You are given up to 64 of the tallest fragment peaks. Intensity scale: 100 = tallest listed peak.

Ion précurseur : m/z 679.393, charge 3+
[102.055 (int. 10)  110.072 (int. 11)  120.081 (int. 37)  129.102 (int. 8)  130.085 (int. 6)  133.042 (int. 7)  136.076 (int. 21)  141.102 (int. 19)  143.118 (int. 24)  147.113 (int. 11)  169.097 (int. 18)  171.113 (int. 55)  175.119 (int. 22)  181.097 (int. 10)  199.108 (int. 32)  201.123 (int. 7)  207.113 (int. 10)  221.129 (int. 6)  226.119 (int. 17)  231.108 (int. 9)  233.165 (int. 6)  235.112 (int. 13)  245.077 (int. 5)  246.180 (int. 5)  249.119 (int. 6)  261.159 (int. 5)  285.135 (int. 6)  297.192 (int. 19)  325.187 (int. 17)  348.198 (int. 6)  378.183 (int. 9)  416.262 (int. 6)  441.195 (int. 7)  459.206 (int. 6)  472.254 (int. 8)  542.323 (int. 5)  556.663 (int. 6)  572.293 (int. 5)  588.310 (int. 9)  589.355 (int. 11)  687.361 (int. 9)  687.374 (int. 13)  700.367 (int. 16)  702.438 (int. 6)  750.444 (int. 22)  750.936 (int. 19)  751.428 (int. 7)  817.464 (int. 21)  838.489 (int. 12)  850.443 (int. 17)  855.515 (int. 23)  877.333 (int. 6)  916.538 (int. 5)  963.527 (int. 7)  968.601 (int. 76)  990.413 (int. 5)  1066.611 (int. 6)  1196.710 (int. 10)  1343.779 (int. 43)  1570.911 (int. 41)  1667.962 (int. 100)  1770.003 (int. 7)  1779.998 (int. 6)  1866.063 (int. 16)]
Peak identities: 120.081 imm(F); 141.102 int(AP-CO); 143.118 a2; 169.097 int(AP); 171.113 b2; 175.119 y1; 181.097 int(PT-H2O); 199.108 int(PT); 201.123 int(IS); 226.119 int(PAG); 233.165 int(FI-CO); 261.159 int(FI); 325.187 int(PAGV); 472.254 int(PAGVF); 542.323 y9²⁺; 750.444 y13²⁺; 838.489 y7-NH3; 855.515 y7; 968.601 y8; 1066.611 y9-NH3; 1196.710 y10; 1343.779 y11; 1570.911 y14; 1667.962 y15; 1866.063 y17
Likeliest peptide: VAPTPAGVFIDIPISNIRR
Certainty: 0.99
PTMs: none; Share of listed intensity explained: 64%; Bonds covered: 10 of 18; Species: Rattus norvegicus

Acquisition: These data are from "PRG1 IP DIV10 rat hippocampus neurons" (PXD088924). The sample was sourced from Rattus norvegicus. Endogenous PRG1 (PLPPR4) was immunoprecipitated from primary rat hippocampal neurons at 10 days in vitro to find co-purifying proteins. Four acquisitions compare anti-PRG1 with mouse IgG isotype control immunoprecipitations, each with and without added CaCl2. Conditions of this sample: material: primary hippocampal neurons, immunoprecipitate; time: 10 days in vitro. Peptides were produced with trypsin as the protease. Note that the instrument was Q Exactive HF-X. Processing: isotope clusters collapsed and converted to charge 1; other peaks left as measured.